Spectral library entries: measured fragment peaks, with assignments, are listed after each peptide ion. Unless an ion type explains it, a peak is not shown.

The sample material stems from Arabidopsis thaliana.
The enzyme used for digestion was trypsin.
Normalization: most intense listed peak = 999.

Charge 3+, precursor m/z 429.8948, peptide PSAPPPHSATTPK
147.113 126 y1
157.098 277 a2
167.082 390 b2-H2O
185.092 158 b2
195.114 64 internal-PP
225.099 69 internal-HS
226.156 118 y2-H2O
235.120 68 internal-PH
238.119 142 b3-H2O
244.166 999 y2
256.130 131 b3
353.184 327 b4
371.199 90 y7²⁺
419.725 128 y8²⁺
450.237 128 b5
468.250 662 y9²⁺
516.780 586 y10²⁺
604.330 348 y6
741.393 279 y7
838.443 532 y8
935.500 699 y9
Estimated confidence: very high, 99%

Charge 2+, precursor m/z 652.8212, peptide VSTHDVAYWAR
169.097 73 b2-H2O
175.118 116 y1
187.107 62 b2
211.120 51 internal-TH-CO
239.114 133 internal-TH
253.092 120 internal-HD
354.139 79 internal-THD
397.218 49 a4
425.213 50 b4
432.234 80 y3
441.170 61 internal-STHD
509.246 525 y8²⁺
540.239 161 b5
550.766 73 y9-H2O²⁺
559.768 205 y9²⁺
595.295 175 y4
603.290 211 y10²⁺
666.332 342 y5
765.401 501 y6
880.427 999 y7
1017.487 245 y8
1118.543 151 y9
Estimated confidence: very high, 99%

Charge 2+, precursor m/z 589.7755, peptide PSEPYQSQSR
157.097 47 a2
167.081 172 b2-H2O
175.119 46 y1
185.092 113 b2
216.099 24 internal-QS
296.125 142 b3-H2O
314.135 68 b3
433.211 36 y7²⁺
477.239 137 y4
605.299 48 y5
768.364 47 y6
865.417 999 y7
994.458 79 y8
1081.487 218 y9
Estimated confidence: very high, 99%

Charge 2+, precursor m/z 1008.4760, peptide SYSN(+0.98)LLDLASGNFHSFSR
175.117 53 y1
223.106 252 a2
251.101 175 b2
262.149 58 y2
316.148 92 internal-SN(+0.98)L
342.200 56 internal-N(+0.98)LL
409.216 66 y3
435.148 113 b4-H2O
453.159 185 b4
496.249 205 y4
538.248 133 a5
548.232 172 b5-H2O
566.243 152 b5
633.308 186 y5
661.313 73 b6-H2O
725.854 59 y13²⁺
776.339 77 b7-H2O
780.373 195 y6
782.392 51 y14²⁺
794.352 101 b7
883.424 106 y16²⁺
894.410 83 y7
951.435 320 y8
999.461 130 prec-H2O²⁺
1021.447 64 y9-NH3
1038.466 790 y9
1092.476 71 y10-NH3
1109.503 912 y10
1222.586 577 y11
1320.591 101 y12-NH3
1337.612 999 y12
1432.681 56 y13-H2O
1450.695 616 y13
1563.776 94 y14
1765.831 83 y16
Estimated confidence: very high, 98%

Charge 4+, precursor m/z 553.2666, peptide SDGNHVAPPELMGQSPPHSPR
175.118 278 y1
186.086 85 internal-GQ
217.136 467 internal-LM-CO
227.102 110 internal-PE
245.131 209 internal-LM
272.171 231 y2
340.184 84 internal-PEL
345.688 310 y6²⁺
359.201 256 y3
389.677 300 b8²⁺
481.743 309 y9²⁺
511.188 235 b5
593.309 459 y5
610.254 231 b6
681.294 999 b7
690.368 873 y6
777.406 557 y7
962.473 217 y9
1004.444 322 b10
Estimated confidence: very high, 99%

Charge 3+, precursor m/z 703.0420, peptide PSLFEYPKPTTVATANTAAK
147.112 92 y1
157.096 232 a2
167.081 259 b2-H2O
185.091 395 b2
199.107 88 internal-PT
201.122 101 y2-NH3
218.149 118 y2
226.154 633 internal-PK
233.164 88 internal-LF-CO
261.157 86 internal-LF
277.117 125 internal-FE
280.164 327 b3-H2O
289.186 83 y3
298.174 266 b3
389.215 146 internal-YPK
417.248 161 a4
445.242 120 b4
504.275 108 y5
573.310 192 y12²⁺
575.310 171 y6
676.359 476 y7
685.881 315 y14²⁺
709.353 124 a6
737.350 319 b6
747.394 771 y8
767.414 340 y15²⁺
831.933 83 y16²⁺
846.459 188 y9
905.468 589 y17²⁺
947.512 305 y10
962.013 409 y18²⁺
1005.527 467 y19²⁺
1048.564 169 y11
1145.613 999 y12
Estimated confidence: very high, 99%